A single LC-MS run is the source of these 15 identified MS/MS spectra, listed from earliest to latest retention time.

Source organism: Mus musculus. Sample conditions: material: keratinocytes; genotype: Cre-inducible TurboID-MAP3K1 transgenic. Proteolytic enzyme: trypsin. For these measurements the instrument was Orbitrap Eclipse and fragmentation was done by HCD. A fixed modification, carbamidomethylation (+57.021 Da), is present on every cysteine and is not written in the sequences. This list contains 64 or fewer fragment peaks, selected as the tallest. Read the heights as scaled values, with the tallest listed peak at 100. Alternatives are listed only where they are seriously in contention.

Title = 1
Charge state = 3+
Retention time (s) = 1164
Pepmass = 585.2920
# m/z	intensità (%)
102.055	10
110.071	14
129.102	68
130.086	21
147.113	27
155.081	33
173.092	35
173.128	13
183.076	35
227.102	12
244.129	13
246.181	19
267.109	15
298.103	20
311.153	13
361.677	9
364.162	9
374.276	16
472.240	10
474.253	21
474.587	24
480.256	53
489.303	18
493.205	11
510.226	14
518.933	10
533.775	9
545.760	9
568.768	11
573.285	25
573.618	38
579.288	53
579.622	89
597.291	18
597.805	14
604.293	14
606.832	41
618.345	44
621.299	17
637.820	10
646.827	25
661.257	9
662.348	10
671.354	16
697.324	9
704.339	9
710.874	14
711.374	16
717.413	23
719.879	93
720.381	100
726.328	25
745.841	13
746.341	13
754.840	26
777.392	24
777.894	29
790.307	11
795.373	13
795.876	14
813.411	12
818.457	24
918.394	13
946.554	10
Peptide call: EADPEHEKTVEDKVK
Probability: 0.99
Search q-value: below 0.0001; Organism: Mus musculus; Neutral mass: 1752.854 Da; Order not fixed by the main ion series: E1-A2, H6-E7
Peak labels: 102.055 (a(1)); 110.071 (imm. H); 129.102 (y(1)-H2O); 130.086 (y(1)-NH3); 147.113 (y(1)); 173.092 (a(2)); 183.076 (b(2)-H2O); 227.102 (int. PE); 244.129 (int. DK); 246.181 (y(2)); 267.109 (int. EH); 298.103 (b(3)-H2O); 364.162 (int. PEH); 374.276 (y(3)); 472.240 (int. VEDK); 480.256 (y(12)^3); 489.303 (y(4)); 493.205 (int. PEHE); 510.226 (b(9)-H2O^2); 568.768 (b(10)^2); 579.288 (precursor-H2O^3); 579.622 (precursor-H2O^3 iso1); 606.832 (y(10)^2); 618.345 (y(5)); 621.299 (int. PEHEK); 661.257 (b(6)-H2O); 662.348 (y(11)-H2O^2); 671.354 (y(11)^2); 710.874 (y(12)-H2O^2); 711.374 (y(12)-H2O^2 iso1); 717.413 (y(6)); 719.879 (y(12)^2); 720.381 (y(12)^2 iso1); 745.841 (b(13)-H2O^2); 746.341 (b(13)-NH3^2); 754.840 (b(13)^2); 777.392 (y(13)^2); 777.894 (y(13)^2 iso1); 790.307 (b(7)-H2O); 795.373 (b(14)-H2O^2); 795.876 (b(14)-H2O^2 iso1); 818.457 (y(7)); 918.394 (b(8)-H2O); 946.554 (y(8))

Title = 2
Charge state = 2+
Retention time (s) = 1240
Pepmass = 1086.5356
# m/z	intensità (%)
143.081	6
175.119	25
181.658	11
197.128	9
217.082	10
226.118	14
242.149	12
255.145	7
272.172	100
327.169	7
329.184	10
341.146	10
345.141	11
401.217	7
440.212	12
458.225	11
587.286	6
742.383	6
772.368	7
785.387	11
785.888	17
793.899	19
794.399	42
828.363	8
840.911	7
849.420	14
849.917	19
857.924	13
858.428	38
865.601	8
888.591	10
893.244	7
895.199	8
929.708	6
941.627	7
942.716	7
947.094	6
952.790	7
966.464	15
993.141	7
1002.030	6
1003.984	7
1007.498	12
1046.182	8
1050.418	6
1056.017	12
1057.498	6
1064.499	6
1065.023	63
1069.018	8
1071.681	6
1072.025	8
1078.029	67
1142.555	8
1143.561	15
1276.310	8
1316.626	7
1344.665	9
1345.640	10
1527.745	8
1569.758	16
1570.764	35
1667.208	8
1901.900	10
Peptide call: AAVSEQPQTTGGSQATTREPR
Probability: 0.90
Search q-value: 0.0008; Organism: Mus musculus; Neutral mass: 2171.057 Da; Order not fixed by the main ion series: P7-R18
Peak labels: 143.081 (b(2)); 175.119 (y(1)); 242.149 (b(3)); 255.145 (y(2)-NH3); 272.172 (y(2)); 327.169 (int. PQT); 329.184 (b(4)); 345.141 (int. SEQ); 401.217 (y(3)); 440.212 (b(5)-H2O); 458.225 (b(5)); 742.383 (y(6)-NH3); 785.387 (y(15)-NH3^2); 785.888 (y(15)-NH3^2 iso1); 793.899 (y(15)^2); 849.420 (y(16)-NH3^2); 849.917 (y(16)-NH3^2 iso1); 857.924 (y(16)^2); 1078.029 (precursor-NH3^2); 1142.555 (y(11)-NH3); 1344.665 (y(13)-NH3); 1569.758 (y(15)-NH3)

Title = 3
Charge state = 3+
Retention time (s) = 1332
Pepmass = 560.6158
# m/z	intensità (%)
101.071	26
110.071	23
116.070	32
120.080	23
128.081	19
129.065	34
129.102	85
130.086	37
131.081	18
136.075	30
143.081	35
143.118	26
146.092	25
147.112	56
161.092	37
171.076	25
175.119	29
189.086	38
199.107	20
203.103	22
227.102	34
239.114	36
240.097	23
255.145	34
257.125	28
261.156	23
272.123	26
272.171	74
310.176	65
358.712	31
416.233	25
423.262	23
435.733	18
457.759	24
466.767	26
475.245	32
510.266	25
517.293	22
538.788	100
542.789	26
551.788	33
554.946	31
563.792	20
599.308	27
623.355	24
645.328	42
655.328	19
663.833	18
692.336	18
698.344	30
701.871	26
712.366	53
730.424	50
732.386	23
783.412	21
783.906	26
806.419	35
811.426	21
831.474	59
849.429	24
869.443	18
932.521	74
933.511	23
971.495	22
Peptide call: QQPEAGVTHETLQGGK
Probability: 0.99
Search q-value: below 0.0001; Organism: Mus musculus; Neutral mass: 1678.826 Da; Order not fixed by the main ion series: G6-T8, E10-Q13
Peak labels: 101.071 (a(1)); 110.071 (imm. H); 129.102 (y(1)-H2O); 130.086 (y(1)-NH3); 131.081 (y(3)^2); 147.112 (y(1)); 239.114 (b(2)-H2O); 240.097 (b(2)-NH3); 257.125 (b(2)); 261.156 (y(3)); 475.245 (y(14)^3); 554.946 (precursor-NH3^3); 563.792 (y(11)^2); 599.308 (y(12)^2); 655.328 (y(13)-NH3^2); 663.833 (y(13)^2); 692.336 (b(7)-H2O); 712.366 (y(14)^2); 732.386 (y(7)); 869.443 (y(8))

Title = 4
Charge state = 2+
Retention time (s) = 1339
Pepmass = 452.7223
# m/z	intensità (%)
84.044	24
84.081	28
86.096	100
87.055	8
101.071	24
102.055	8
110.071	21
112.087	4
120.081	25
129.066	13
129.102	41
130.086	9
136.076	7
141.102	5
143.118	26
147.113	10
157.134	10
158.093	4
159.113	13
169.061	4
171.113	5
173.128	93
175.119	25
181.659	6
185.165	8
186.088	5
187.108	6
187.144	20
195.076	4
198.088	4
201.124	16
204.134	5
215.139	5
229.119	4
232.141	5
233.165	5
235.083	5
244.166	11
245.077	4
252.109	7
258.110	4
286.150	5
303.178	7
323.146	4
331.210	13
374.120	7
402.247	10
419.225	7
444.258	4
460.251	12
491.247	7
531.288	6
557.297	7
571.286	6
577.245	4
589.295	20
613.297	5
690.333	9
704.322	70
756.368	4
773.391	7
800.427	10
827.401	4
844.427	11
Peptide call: SLDEEVGR
Probability: 0.99
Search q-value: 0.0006; Organism: Mus musculus; Neutral mass: 903.430 Da; Order not fixed by the main ion series: S1-L2
Peak labels: 84.044 (imm. E-H2O); 86.096 (imm. L/I); 102.055 (imm. E); 112.087 (imm. R-NH3); 158.093 (y(1)-NH3); 173.128 (a(2)); 175.119 (y(1)); 201.124 (b(2)); 229.119 (int. LD); 232.141 (y(2)); 245.077 (int. DE); 331.210 (y(3)); 374.120 (int. DEE); 460.251 (y(4)); 571.286 (y(5)-H2O); 589.295 (y(5)); 704.322 (y(6))
Another precursor seems to contribute: LFNHANQEVQR/3 at m/z 452.57, with 303.178 (y(2)); 402.247 (y(3)); 531.288 (y(4)); 773.391 (y(6)); 844.427 (y(7))

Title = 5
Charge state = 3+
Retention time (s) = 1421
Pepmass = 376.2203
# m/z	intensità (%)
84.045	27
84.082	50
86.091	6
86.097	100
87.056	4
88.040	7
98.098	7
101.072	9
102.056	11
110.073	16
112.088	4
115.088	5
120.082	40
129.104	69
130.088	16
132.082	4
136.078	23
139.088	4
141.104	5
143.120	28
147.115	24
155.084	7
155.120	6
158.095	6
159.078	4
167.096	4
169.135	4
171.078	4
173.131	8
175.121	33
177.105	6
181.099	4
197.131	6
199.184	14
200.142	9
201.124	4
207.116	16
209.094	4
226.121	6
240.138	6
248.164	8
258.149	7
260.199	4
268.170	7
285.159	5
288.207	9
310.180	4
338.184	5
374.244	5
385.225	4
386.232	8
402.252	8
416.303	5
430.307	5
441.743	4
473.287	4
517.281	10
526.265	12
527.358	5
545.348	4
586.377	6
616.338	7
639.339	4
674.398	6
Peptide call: KVEQDPGLLK
Probability: 0.90
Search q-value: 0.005; Organism: Mus musculus; Neutral mass: 1125.639 Da; Order not fixed by the main ion series: K1-D5, G7-L8
Peak labels: 84.045 (imm. E-H2O); 84.082 (imm. K-NH3); 86.097 (imm. L/I); 88.040 (imm. D); 101.072 (imm. Q); 102.056 (imm. E); 129.104 (y(1)-H2O); 130.088 (y(1)-NH3); 147.115 (y(1)); 260.199 (y(2)); 430.307 (y(4)); 527.358 (y(5))

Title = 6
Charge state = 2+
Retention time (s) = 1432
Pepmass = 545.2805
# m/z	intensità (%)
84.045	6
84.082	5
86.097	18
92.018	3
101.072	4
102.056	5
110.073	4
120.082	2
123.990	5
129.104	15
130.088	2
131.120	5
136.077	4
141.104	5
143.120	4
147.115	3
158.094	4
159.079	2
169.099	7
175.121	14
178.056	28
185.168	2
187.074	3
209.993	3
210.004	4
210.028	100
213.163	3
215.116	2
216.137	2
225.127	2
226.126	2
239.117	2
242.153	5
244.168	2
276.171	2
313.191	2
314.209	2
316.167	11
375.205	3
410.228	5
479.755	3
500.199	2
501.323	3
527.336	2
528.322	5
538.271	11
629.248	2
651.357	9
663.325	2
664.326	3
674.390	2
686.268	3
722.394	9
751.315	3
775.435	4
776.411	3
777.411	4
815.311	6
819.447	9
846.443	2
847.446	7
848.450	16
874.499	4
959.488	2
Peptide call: GAGETSAVLER
Probability: 0.90
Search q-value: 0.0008; Organism: Mus musculus; Neutral mass: 1088.546 Da; Order not fixed by the main ion series: G1-E4, S6-E10
Peak labels: 84.045 (imm. E-H2O); 86.097 (imm. L/I); 101.072 (a(2)); 102.056 (imm. E); 158.094 (a(3)); 175.121 (y(1)); 674.390 (y(6)); 775.435 (y(7))

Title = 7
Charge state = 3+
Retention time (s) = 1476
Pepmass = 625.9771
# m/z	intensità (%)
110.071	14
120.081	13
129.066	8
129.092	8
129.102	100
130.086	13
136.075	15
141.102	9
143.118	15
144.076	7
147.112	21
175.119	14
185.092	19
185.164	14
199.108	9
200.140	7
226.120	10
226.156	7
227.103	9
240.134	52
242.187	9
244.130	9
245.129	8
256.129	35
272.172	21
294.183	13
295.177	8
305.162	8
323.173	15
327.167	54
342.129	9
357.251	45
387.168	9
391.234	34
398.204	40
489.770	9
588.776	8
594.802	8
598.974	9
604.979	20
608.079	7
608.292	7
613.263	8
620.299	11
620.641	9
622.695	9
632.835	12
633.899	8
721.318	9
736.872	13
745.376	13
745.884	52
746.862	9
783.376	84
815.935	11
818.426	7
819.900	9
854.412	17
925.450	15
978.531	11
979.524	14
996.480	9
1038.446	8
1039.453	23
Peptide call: [Gln->pyro-Glu]-QKM[Oxidation]PEDGLSEDKKPFK
Probability: 0.90
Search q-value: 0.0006; Organism: Mus musculus; Neutral mass: 1874.909 Da; Order not fixed by the main ion series: Q1-K2, P4-E5, D6-L8, S9-K13
Peak labels: 120.081 (imm. F); 129.102 (y(1)-H2O); 130.086 (y(1)-NH3); 147.112 (y(1)); 240.134 (b(2)); 294.183 (y(2)); 323.173 (b(3)-CH4SO); 342.129 (int. PED); 387.168 (b(3)); 391.234 (y(3)); 489.770 (y(8)^2); 613.263 (b(5)); 620.299 (precursor-NH3^3); 721.318 (b(7)-CH4SO); 736.872 (y(13)-NH3^2); 745.376 (y(13)^2); 783.376 (b(14)-NH3^2); 978.531 (y(8))

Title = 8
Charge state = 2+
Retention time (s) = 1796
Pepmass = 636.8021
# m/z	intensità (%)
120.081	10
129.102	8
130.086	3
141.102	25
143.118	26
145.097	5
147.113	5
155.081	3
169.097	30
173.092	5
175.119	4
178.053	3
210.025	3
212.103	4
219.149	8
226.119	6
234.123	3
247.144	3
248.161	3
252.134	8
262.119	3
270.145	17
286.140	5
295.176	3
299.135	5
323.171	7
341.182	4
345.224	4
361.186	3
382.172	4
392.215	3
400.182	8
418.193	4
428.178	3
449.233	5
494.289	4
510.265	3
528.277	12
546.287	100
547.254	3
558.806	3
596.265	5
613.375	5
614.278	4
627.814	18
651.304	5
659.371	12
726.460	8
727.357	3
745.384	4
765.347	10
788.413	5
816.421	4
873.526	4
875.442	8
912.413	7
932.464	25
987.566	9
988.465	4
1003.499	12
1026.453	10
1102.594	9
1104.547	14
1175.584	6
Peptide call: VFNFNSSNTSR
Probability: 0.90
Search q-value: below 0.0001; Organism: Mus musculus; Neutral mass: 1271.590 Da; Order not fixed by the main ion series: V1-F2, S6-S10
Peak labels: 120.081 (imm. F); 175.119 (y(1)); 219.149 (a(2)); 247.144 (b(2)); 361.186 (b(3)); 651.304 (y(6)); 765.347 (y(7)); 912.413 (y(8)); 1026.453 (y(9))

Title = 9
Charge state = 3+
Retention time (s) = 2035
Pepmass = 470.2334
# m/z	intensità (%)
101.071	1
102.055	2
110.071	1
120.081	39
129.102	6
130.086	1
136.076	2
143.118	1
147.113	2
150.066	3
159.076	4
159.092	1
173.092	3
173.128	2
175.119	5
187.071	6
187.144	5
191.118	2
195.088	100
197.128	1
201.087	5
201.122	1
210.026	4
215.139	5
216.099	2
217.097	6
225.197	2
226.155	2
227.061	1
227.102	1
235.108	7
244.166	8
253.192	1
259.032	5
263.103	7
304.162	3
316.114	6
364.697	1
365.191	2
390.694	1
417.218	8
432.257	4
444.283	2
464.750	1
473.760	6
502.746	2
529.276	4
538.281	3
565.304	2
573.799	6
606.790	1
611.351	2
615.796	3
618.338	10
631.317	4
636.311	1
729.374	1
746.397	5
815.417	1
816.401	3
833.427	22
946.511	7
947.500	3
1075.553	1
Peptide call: FDAEISQWKER
Probability: 0.99
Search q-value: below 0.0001; Organism: Mus musculus; Neutral mass: 1407.678 Da; Order not fixed by the main ion series: none
Peak labels: 101.071 (imm. Q); 102.055 (imm. E); 120.081 (imm. F); 159.076 (int. DA-CO); 159.092 (imm. W); 173.092 (int. AE-CO); 173.128 (int. IS-CO); 175.119 (y(1)); 187.071 (int. DA); 201.087 (int. AE); 201.122 (int. IS); 216.099 (int. SQ); 235.108 (a(2)); 263.103 (b(2)); 304.162 (y(2)); 316.114 (int. DAE); 364.697 (y(5)-H2O^2); 365.191 (y(5)-NH3^2); 417.218 (y(6)^2); 432.257 (y(3)); 464.750 (y(7)-H2O^2); 473.760 (y(7)^2); 529.276 (y(8)-H2O^2); 538.281 (y(8)^2); 573.799 (y(9)^2); 618.338 (y(4)); 631.317 (y(10)^2); 729.374 (y(5)-NH3); 746.397 (y(5)); 815.417 (y(6)-H2O); 816.401 (y(6)-NH3); 833.427 (y(6)); 946.511 (y(7)); 1075.553 (y(8))

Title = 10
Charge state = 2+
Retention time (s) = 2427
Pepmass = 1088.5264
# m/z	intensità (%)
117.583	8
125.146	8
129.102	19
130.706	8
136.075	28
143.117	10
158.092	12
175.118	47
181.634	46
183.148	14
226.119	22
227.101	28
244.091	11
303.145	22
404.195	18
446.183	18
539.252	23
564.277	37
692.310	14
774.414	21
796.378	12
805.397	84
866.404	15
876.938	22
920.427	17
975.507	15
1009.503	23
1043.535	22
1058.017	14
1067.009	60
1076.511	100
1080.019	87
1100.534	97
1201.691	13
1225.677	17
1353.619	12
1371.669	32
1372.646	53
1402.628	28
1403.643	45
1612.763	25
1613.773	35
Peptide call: [Acetyl]-TTYRPLPNDGVDLAASCGAR
Probability: 0.90
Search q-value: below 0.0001; Organism: Mus musculus; Neutral mass: 2175.038 Da; Order not fixed by the main ion series: T1-R4, P5-L6, P7-D9, G10-V11, A14-A19
Peak labels: 136.075 (imm. Y); 158.092 (y(1)-NH3); 175.118 (y(1)); 227.101 (b(2)-H2O); 446.183 (y(4)-NH3); 564.277 (b(4)); 692.310 (y(7)); 774.414 (b(6)); 805.397 (y(8)); 920.427 (y(9)); 1076.511 (y(11)); 1080.019 (precursor-NH3^2); 1100.534 (b(9)); 1402.628 (y(14)); 1403.643 (y(14) iso1); 1612.763 (y(16)); 1613.773 (y(16) iso1)

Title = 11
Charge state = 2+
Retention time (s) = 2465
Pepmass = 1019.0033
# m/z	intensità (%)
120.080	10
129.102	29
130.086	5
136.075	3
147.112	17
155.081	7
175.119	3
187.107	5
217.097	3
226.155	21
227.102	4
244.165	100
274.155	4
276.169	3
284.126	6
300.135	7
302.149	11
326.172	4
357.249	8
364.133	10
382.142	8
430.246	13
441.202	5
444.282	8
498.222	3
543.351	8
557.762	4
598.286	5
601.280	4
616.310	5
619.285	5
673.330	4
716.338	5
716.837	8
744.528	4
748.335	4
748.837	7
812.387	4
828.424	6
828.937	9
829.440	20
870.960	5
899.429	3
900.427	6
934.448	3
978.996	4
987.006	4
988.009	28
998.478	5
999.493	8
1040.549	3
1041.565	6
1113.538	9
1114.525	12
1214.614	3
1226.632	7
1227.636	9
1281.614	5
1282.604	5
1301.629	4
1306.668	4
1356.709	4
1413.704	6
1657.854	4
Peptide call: FSM[Oxidation]PGFKGEGPEVDVSLPK
Probability: 0.90
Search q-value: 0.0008; Organism: Mus musculus; Neutral mass: 2035.992 Da; Order not fixed by the main ion series: F1-M3, P4-K7, G8-E9, G10-D14
Peak labels: 120.080 (imm. F); 129.102 (y(1)-H2O); 130.086 (y(1)-NH3); 147.112 (y(1)); 217.097 (b(2)-H2O); 226.155 (y(2)-H2O); 244.165 (y(2)); 284.126 (int. EGP); 302.149 (int. PGF); 326.172 (int. PEV); 357.249 (y(3)); 364.133 (b(3)-H2O); 382.142 (b(3)); 430.246 (int. PGFK); 444.282 (y(4)); 543.351 (y(5)); 616.310 (int. PGFKGE); 619.285 (b(6)-CH4SO); 828.424 (y(16)^2); 987.006 (precursor-CH4SO^2); 1040.549 (y(10)); 1226.632 (y(12)); 1227.636 (y(12) iso1)

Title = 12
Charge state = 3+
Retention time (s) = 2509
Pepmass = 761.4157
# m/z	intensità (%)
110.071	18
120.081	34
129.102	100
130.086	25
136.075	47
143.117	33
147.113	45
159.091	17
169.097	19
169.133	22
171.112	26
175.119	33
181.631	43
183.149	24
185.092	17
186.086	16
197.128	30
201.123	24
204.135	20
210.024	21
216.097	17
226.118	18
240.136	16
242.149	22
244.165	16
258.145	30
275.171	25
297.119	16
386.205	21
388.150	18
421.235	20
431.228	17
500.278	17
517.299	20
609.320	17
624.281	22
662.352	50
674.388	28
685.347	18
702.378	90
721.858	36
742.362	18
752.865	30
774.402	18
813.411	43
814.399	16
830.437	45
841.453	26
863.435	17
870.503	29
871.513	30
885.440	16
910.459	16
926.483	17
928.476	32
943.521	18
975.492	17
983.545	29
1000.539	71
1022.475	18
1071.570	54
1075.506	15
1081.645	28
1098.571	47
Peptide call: LKEAVSGQDVALAGLQGQLEQK
Probability: 0.90
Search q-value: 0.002; Organism: Mus musculus; Neutral mass: 2281.225 Da; Order not fixed by the main ion series: L1-D9, V10-A11, G17-Q18, L19-E20
Peak labels: 129.102 (y(1)-H2O); 130.086 (y(1)-NH3); 147.113 (y(1)); 242.149 (int. LAG); 258.145 (y(2)-NH3); 275.171 (y(2)); 386.205 (y(3)-H2O); 500.278 (y(4)-NH3); 517.299 (y(4)); 685.347 (y(6)-NH3); 702.378 (y(6)); 813.411 (y(7)-NH3); 830.437 (y(7)); 910.459 (b(9)-H2O); 926.483 (y(8)-NH3); 928.476 (b(9)); 943.521 (y(8)); 1000.539 (y(9)); 1071.570 (y(10)); 1098.571 (b(11))

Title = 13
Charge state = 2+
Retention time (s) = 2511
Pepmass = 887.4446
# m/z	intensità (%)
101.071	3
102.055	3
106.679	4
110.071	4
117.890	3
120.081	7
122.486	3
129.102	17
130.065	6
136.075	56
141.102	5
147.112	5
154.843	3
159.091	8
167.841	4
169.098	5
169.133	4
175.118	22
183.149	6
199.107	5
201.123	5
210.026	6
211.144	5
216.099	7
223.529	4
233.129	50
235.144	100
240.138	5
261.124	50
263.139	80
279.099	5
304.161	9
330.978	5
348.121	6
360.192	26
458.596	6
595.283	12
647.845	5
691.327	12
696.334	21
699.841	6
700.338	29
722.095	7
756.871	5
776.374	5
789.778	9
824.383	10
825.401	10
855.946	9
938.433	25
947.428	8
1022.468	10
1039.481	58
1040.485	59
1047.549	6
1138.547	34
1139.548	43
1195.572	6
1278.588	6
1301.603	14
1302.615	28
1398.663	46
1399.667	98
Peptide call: VYLPYVTNQTYQER
Probability: 0.99
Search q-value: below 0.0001; Organism: Mus musculus; Neutral mass: 1772.875 Da; Order not fixed by the main ion series: V1-Y2, Y11-Q12
Peak labels: 101.071 (imm. Q); 102.055 (imm. E); 136.075 (imm. Y); 175.118 (y(1)); 183.149 (int. LP-CO); 201.123 (int. VT); 211.144 (int. LP); 216.099 (int. TN); 233.129 (int. PY-CO); 235.144 (a(2)); 261.124 (int. PY); 263.139 (b(2)); 304.161 (y(2)); 360.192 (int. PYV); 595.283 (y(4)); 691.327 (y(11)-NH3^2); 696.334 (y(5)); 699.841 (y(11)^2); 824.383 (y(6)); 938.433 (y(7)); 1039.481 (y(8)); 1040.485 (y(8) iso1); 1138.547 (y(9)); 1139.548 (y(9) iso1); 1301.603 (y(10)); 1398.663 (y(11))

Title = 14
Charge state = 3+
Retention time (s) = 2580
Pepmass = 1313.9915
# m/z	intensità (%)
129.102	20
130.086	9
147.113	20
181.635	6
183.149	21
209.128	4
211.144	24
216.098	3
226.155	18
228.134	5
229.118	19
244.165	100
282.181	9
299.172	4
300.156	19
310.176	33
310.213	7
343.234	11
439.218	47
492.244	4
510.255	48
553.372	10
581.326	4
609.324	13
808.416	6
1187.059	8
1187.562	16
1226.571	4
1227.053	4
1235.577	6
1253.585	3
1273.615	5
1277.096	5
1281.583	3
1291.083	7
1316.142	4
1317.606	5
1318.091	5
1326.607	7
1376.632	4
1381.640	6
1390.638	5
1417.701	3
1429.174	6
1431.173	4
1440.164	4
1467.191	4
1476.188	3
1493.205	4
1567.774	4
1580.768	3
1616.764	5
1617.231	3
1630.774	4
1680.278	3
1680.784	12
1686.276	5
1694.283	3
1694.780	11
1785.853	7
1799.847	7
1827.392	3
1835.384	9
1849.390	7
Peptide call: [Gln->pyro-Glu]-QVVEAVQAPVQERPEAEEERDSLGPEQTSSQPLVPK
Probability: 0.90
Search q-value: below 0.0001; Organism: Mus musculus; Neutral mass: 3938.953 Da; Order not fixed by the main ion series: Q1-V3, Q7-A8, P9-D21, S22-Q31, P32-L33
Peak labels: 129.102 (y(1)-H2O); 130.086 (y(1)-NH3); 147.113 (y(1)); 183.149 (int. PL-CO); 211.144 (int. PL); 216.098 (int. SQ); 226.155 (y(2)-H2O); 228.134 (int. VQ); 229.118 (int. VE); 244.165 (y(2)); 282.181 (a(3)); 299.172 (int. AVQ); 300.156 (int. VEA); 310.176 (b(3)); 310.213 (int. PLV); 343.234 (y(3)); 439.218 (b(4)); 492.244 (b(5)-H2O); 510.255 (b(5)); 553.372 (y(5)); 581.326 (a(6)); 609.324 (b(6)); 808.416 (b(8)); 1187.059 (b(21)^2); 1187.562 (b(21)^2 iso1)

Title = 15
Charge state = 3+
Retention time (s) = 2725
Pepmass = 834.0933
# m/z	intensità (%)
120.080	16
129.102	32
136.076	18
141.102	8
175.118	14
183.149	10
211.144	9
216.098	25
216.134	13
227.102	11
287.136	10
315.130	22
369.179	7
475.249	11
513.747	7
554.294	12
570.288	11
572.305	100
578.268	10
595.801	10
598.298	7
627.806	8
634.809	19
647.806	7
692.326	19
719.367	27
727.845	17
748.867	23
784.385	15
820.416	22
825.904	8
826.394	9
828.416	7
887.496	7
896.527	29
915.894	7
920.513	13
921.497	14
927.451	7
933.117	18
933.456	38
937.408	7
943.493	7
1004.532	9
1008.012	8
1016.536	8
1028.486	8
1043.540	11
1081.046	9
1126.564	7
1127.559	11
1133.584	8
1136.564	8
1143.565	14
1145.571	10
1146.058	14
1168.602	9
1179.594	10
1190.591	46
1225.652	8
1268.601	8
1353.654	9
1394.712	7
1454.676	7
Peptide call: LPEQELSRADEVEALTFPPSSGK
Probability: 0.99
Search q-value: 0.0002; Organism: Mus musculus; Neutral mass: 2499.258 Da; Order not fixed by the main ion series: L1-P2, Q4-D10, P19-K23
Peak labels: 120.080 (imm. F); 129.102 (y(1)-H2O); 183.149 (a(2)); 211.144 (b(2)); 369.179 (int. PPSS); 475.249 (y(5)); 554.294 (y(6)-H2O); 570.288 (b(10)^2); 572.305 (y(6)); 634.809 (b(11)^2); 719.367 (y(7)); 748.867 (b(13)^2); 784.385 (b(14)^2); 820.416 (y(8)); 828.416 (precursor-NH3^3); 943.493 (y(18)-H2O^2); 1004.532 (y(10)); 1008.012 (y(19)-H2O^2); 1081.046 (y(20)^2); 1133.584 (y(11)); 1136.564 (y(21)-H2O^2); 1145.571 (y(21)^2); 1268.601 (b(11))